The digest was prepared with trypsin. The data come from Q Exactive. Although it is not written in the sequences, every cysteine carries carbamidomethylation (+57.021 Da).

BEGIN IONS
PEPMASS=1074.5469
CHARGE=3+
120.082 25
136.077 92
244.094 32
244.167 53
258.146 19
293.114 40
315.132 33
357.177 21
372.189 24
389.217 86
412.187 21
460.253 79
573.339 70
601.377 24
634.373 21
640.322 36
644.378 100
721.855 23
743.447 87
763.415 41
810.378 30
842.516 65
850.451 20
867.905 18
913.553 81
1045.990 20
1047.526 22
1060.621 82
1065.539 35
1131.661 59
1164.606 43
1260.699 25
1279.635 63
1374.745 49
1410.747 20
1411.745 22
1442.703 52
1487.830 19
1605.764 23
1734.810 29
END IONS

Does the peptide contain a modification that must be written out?
The answer is no.

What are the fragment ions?
y3 389.22, y4 460.25, y5 573.34, y6 644.38, y7 743.45, y8 842.52, y9 913.55, y10 1060.62, y11 1131.66, y12 1260.70, y13 1374.75, y14 1487.83, b7 634.37, b8 763.42, b9 850.45, b11 1065.54, b12 1164.61, b13 1279.64, b13^2+ 640.32, b14 1442.70, b14^2+ 721.86, b15 1605.76, b16 1734.81, b16^2+ 867.91, b19^2+ 1045.99, y2-NH3 258.15, y3-NH3 372.19, b11-H2O 1047.53, internal NE 244.09, internal YE 293.11, internal NEA 315.13, internal EIN 357.18, immonium F 120.08, immonium Y 136.08

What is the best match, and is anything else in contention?
AIAHAGLESSQVDYYEINEAFAVVALANQK (prob. 0.99)